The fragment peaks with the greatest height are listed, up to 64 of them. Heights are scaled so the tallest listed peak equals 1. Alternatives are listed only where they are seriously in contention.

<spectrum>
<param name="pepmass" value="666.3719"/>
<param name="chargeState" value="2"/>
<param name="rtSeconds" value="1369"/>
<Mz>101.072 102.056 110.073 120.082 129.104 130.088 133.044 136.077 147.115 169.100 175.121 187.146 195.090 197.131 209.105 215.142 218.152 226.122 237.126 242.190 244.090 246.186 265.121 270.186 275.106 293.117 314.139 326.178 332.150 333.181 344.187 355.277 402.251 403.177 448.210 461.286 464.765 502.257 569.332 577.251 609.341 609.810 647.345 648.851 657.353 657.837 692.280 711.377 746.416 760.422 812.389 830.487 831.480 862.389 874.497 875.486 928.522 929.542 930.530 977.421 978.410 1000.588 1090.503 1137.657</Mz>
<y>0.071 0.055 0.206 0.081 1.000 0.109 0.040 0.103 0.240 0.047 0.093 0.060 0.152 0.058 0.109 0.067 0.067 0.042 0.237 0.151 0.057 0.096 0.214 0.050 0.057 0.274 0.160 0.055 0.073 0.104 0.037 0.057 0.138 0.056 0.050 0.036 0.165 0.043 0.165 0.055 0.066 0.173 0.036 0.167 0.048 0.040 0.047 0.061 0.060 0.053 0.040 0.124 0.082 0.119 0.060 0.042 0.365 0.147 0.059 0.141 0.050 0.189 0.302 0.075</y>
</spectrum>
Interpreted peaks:
- y1 +R, 175.121
- y4 +GGL, 402.251
- y8, 830.487
- y9 +V, 929.542
- y10 +A, 1000.588
- y11 +H, 1137.657
- y11++, 569.332
- b2 +GH, 195.090
- b3 +H, 332.150
- b5 +AV, 502.257
- b3-H2O, 314.139
- immonium H, 110.073
Leading candidate: GHHAVSLLDGGLR (99%)
Modified residues: none
Error: +14.0 ppm
Explained intensity: 21%
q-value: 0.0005
Protein: 3-mercaptopyruvate sulfurtransferase (MPST, P25325)
Location: 121-133
Protein's organism: Homo sapiens
Specificity: one end was not made by the enzyme
Order not shown by the fragments: G1-H2, S6-D9, G10-L12

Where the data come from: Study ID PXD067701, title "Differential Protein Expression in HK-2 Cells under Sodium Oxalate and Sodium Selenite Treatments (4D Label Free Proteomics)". Species sampled: Homo sapiens. Recorded for this sample: strain: HK-2; material: cells. Proteolysis: trypsin. Fragment spectra were generated by HCD and measured on Q Exactive.